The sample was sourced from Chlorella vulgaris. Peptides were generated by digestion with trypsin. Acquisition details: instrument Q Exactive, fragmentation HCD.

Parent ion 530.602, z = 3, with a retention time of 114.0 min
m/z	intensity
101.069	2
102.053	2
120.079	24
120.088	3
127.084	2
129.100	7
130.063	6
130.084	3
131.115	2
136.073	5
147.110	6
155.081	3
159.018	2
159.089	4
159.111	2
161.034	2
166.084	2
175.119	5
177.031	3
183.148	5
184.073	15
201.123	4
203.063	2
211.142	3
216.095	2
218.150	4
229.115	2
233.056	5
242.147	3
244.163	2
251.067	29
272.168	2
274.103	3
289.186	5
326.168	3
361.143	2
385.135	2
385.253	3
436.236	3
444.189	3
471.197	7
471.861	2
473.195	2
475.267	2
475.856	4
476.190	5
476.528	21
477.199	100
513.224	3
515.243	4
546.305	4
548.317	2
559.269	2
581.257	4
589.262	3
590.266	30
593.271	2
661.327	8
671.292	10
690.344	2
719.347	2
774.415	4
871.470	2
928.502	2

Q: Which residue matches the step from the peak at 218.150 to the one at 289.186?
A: Observed difference: 71.036. Matching residue: alanine (A). Residue mass: 71.037.

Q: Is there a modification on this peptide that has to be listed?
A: No, none.

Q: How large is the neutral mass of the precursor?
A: 1588.784 Da, where the mass equals 3 times (m/z − 1.00728).

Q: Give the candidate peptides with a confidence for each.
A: IQSDAFGPLDAWAAK (prob. 99%)

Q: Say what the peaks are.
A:
147.110 y1
218.150 y2
289.186 y3
475.267 y4
546.305 y5
661.327 y6
774.415 y7
871.470 y8
436.236 y8++
928.502 y9
242.147 b2
515.243 b5
719.347 b7
130.084 y1-NH3
201.123 y2-NH3
274.103 SDA internal
326.168 PLD internal
444.189 DAWA internal
101.069 imm. Q
120.079 imm. F
159.089 imm. W